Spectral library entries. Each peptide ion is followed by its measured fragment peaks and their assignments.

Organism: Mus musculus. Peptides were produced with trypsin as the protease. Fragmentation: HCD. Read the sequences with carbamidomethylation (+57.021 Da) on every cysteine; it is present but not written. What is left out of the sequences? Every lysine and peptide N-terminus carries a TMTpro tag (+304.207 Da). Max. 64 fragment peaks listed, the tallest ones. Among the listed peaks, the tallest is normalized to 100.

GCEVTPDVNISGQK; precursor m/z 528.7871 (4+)
120.0808 8
136.0757 69
172.0968 11
175.1188 7
185.0920 9 internal PD-CO
186.0870 6 internal GQ
201.1232 12 internal VT
212.1031 10
213.0869 29 internal PD
216.1231 12
281.1882 7
281.6794 7 y2-NH3++
284.1600 7
305.2137 12 intact tag
312.1550 15 internal PDV
314.1338 7 internal TPD
326.1588 10
342.7038 12
351.1834 8
361.6947 5
362.2358 10 b1
379.2639 8
388.2874 6
414.1846 6
420.2411 10
426.1974 26 internal PDVN
426.2172 29
431.2576 9
451.3203 89 y1
468.2784 5
501.3354 8
511.2896 7
512.2713 5
522.2674 22 b2
539.2823 14 internal PDVNI
548.3018 8
560.2782 27
562.3520 15 y2-NH3
579.3795 10 y2
580.3608 11
619.3749 10 y3-NH3
623.3132 13 a3
626.3143 6 internal PDVNIS
629.8058 6
631.3572 23 y9++
636.4003 45 y3
640.3297 6
649.3831 10
651.3093 100 b3
651.4011 6
662.3435 27
664.3993 6
681.8809 8 y10++
722.3809 7 a4
723.4323 60 y4
750.3780 43 b4
751.4318 7
763.4068 18
833.4191 5 b5-H2O
836.5164 9 y5
851.4255 41 b5
926.4684 8
950.5611 12 y6
961.5637 9
Probability correct: 99%